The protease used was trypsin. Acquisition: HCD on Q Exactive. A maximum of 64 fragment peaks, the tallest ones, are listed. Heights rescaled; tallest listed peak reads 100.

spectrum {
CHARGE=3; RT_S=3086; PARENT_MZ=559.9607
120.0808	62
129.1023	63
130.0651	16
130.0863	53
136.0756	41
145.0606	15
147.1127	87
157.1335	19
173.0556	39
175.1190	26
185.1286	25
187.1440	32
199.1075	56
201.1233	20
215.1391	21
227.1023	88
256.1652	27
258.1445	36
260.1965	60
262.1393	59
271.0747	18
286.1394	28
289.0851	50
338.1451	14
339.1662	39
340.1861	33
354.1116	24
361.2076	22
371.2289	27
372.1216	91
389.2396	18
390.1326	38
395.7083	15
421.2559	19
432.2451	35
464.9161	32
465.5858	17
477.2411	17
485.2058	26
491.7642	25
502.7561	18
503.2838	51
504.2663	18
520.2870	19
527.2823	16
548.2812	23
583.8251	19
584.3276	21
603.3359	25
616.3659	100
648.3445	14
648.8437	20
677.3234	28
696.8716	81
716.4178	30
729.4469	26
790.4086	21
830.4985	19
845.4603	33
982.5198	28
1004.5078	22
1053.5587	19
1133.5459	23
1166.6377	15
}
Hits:
1. DGLPELAHEIVDELK, probability 99%
PTMs: none
Formula: C74H120N18O26
Calculated mass: 1676.8621 Da
Error: -1.1 ppm
Cleavages seen: 13 of 14
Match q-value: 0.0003
Observed mass: 1676.860 Da
Order taken from the database: D1-G2
Assigned peaks:
ion	m/z
y(1)	147.1127
y(2)	260.1965
y(3)	389.2396
y(4)	504.2663
y(5)	603.3359
y(6)	716.4178
y(7)	845.4603
y(8)	982.5198
y(8)++	491.7642
y(9)	1053.5587
y(9)++	527.2823
y(10)	1166.6377
y(10)++	583.8251
y(11)++	648.3445
y(12)++	696.8716
y(12)+++	464.9161
b(2)	173.0556
b(3)	286.1394
y(1)-H2O	129.1023
y(1)-NH3	130.0863
y(3)-H2O	371.2289
a(2)	145.0606
a(3)	258.1445
internal-AHE	338.1451
internal-LPE	340.1861
internal-PELAH	548.2812
internal-PELAHE	677.3234
y(10)++ isotope	584.3276
y(11)++ isotope	648.8437